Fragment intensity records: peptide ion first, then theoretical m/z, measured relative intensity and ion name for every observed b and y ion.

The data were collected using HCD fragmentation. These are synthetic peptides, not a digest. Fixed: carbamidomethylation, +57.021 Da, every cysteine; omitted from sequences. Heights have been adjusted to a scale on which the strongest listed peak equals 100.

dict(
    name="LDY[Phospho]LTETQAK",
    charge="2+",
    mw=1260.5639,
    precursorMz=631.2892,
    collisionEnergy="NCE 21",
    mz=[147.113,218.150,229.118,346.208,447.256,472.148,517.234,574.747,576.299,585.232,677.346,686.280,790.430,815.322,916.370,1033.460,1044.429,1115.466,1148.487],
    intensity=[17,18,48,10,42,62,4,45,49,49,100,23,47,14,3,75,3,13,35],
    ann=["y(1)+","y(2)+","b(2)+","y(3)+","y(4)+","b(3)+","y(8)++","y(9)++","y(5)+","b(4)+","y(6)+","b(5)+","y(7)+","b(6)+","b(7)+","y(8)+","b(8)+","b(9)+","y(9)+"]
)

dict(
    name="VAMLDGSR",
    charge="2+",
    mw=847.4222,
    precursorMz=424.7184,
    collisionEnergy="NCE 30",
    mz=[171.113,175.119,274.145,302.153,319.172,339.666,434.199,530.264,547.283,678.324,749.361],
    intensity=[37,8,1,10,50,3,50,2,68,100,60],
    ann=["b(2)+","y(1)+","y(5)++","b(3)+","y(3)+","y(6)++","y(4)+","b(5)+","y(5)+","y(6)+","y(7)+"]
)

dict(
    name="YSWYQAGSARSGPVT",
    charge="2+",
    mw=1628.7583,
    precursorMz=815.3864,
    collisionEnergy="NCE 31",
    mz=[120.066,219.134,251.103,316.187,373.208,437.182,460.240,515.767,597.299,600.245,616.341,687.378,690.339,728.304,774.410,799.341,831.432,902.469,1030.528,1170.533,1193.591,1257.565,1314.586,1466.702],
    intensity=[5,2,10,7,3,31,2,1,5,6,12,14,2,3,17,4,95,100,66,5,48,1,5,2],
    ann=["y(1)+","y(2)+","b(2)+","y(3)+","y(4)+","b(3)+","y(5)+","y(11)++","y(12)++","b(4)+","y(6)+","y(7)+","y(13)++","b(5)+","y(8)+","b(6)+","y(9)+","y(10)+","y(11)+","b(10)+","y(12)+","b(11)+","b(12)+","y(14)+"]
)

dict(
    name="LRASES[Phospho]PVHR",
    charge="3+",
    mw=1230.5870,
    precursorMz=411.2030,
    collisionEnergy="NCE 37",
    mz=[156.593,175.119,206.127,254.653,270.192,312.178,341.230,411.246,428.262,508.299,557.304,724.303],
    intensity=[7,68,2,36,18,94,10,91,4,100,4,3],
    ann=["y(2)++","y(1)+","y(3)++","y(4)++","b(2)+","y(2)+","b(3)+","y(3)+","b(4)+","y(4)+","b(5)+","b(6)+"]
)

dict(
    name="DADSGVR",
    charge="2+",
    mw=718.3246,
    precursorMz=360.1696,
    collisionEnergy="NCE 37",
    mz=[175.119,187.071,274.187,331.209,418.241,533.268],
    intensity=[70,32,10,27,100,55],
    ann=["y(1)+","b(2)+","y(2)+","y(3)+","y(4)+","y(5)+"]
)

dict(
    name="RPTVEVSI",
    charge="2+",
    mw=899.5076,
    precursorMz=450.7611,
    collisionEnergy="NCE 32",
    mz=[132.102,219.134,254.161,292.164,355.209,385.214,454.277,583.320,682.388,769.420],
    intensity=[34,52,3,1,2,3,12,100,51,35],
    ann=["y(1)+","y(2)+","b(2)+","b(5)++","b(3)+","b(7)++","b(4)+","b(5)+","b(6)+","b(7)+"]
)

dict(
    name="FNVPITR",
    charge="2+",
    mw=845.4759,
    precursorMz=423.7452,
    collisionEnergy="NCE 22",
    mz=[175.119,243.655,262.119,276.167,293.190,361.187,389.251,486.303,585.372,699.415],
    intensity=[1,5,70,2,4,18,7,100,24,7],
    ann=["y(1)+","y(4)++","b(2)+","y(2)+","y(5)++","b(3)+","y(3)+","y(4)+","y(5)+","y(6)+"]
)